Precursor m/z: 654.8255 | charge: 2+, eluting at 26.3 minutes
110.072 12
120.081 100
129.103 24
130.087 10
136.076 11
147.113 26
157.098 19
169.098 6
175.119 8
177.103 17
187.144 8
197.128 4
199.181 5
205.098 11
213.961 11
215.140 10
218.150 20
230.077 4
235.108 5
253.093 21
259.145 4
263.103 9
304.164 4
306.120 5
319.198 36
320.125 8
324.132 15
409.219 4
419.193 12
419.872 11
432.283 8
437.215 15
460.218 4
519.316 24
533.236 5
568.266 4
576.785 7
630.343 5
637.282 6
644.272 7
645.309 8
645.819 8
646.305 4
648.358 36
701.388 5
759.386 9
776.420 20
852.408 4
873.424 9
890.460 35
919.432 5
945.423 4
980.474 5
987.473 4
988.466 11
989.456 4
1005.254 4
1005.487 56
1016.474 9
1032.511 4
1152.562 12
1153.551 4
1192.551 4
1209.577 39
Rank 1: VGFDNQESITAK (99%)
PTMs: none | Molecular formula: C56H89N15O21 | Error: +0.5 ppm | Backbone bonds with an ion: 11 of 11 | Protein match: chitinase (chia.1, Q7ZVF1) | Organism: Danio rerio | Cleavage: one end was not made by the enzyme
Peak assignments: imm F (120.08), a2 (129.10), y1-NH3 (130.09), y1 (147.11), b2 (157.10), internal GF-CO (177.10), internal IT-CO (187.14), internal IT-H2O (197.13), internal GF (205.10), internal IT (215.14), y2 (218.15), internal DN (230.08), internal FD-CO (235.11), internal FD (263.10), b3 (304.16), y3 (319.20), internal GFD (320.13), b4 (419.19), y4 (432.28), y8-NH3^2 (437.22), y5 (519.32), b5 (533.24), y10-NH3^2 (568.27), y10^2 (576.79), y6-H2O (630.34), b6-NH3 (644.27), parent-H2O^2 (645.82), y6 (648.36), y7-NH3 (759.39), y7 (776.42), y8 (890.46), y9-H2O (987.47), y9-NH3 (988.47), y9 (1005.49), y10 (1152.56), y11-NH3 (1192.55), y11 (1209.58)

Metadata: organism=Danio rerio. The sample: material: gastrointestinal tract. Enzyme used for proteolysis: trypsin. Acquisition: HCD on Q Exactive HF.